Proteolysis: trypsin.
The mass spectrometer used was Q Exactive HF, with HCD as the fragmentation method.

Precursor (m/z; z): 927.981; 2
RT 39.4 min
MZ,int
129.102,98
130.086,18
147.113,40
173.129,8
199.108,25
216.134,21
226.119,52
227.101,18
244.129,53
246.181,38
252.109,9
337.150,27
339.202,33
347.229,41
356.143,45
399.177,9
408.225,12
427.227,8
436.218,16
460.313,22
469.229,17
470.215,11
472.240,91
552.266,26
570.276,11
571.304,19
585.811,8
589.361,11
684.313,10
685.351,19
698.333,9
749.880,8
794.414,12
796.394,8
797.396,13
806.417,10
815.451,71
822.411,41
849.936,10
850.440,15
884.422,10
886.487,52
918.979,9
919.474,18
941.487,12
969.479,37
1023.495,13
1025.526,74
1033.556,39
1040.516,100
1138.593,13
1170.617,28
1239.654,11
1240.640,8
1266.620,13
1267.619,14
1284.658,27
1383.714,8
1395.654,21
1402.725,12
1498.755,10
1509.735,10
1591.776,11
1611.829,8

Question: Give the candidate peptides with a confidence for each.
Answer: (+57.02)-VSLDVNHFAPEELTVK (0.85)

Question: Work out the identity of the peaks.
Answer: 129.102 [a1], 130.086 [y1-NH3], 147.113 [y1], 199.108 [int PE-CO], 216.134 [a2], 226.119 [b2-H2O], 227.101 [int PE], 244.129 [b2], 246.181 [y2], 252.109 [int NH], 339.202 [b3-H2O], 347.229 [y3], 356.143 [int PEE], 399.177 [int NHF], 460.313 [y4], 469.229 [int PEEL], 470.215 [int NHFA], 472.240 [b4], 570.276 [int PEELT], 571.304 [b5], 585.811 [y10++], 589.361 [y5], 685.351 [b6], 698.333 [b12++], 749.880 [y13++], 794.414 [a7], 796.394 [b14-H2O++], 806.417 [y14++], 815.451 [y7], 822.411 [b7], 849.936 [y15++], 850.440 [y15++ 13C], 886.487 [y8], 918.979 [precursor-H2O++], 919.474 [precursor-NH3++], 941.487 [a8], 969.479 [b8], 1023.495 [b9-NH3], 1033.556 [y9], 1040.516 [b9], 1170.617 [y10], 1266.620 [b11], 1267.619 [b11 13C], 1284.658 [y11], 1383.714 [y12], 1395.654 [b12], 1498.755 [y13], 1591.776 [b14-H2O], 1611.829 [y14]

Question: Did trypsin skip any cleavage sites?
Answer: No site was missed.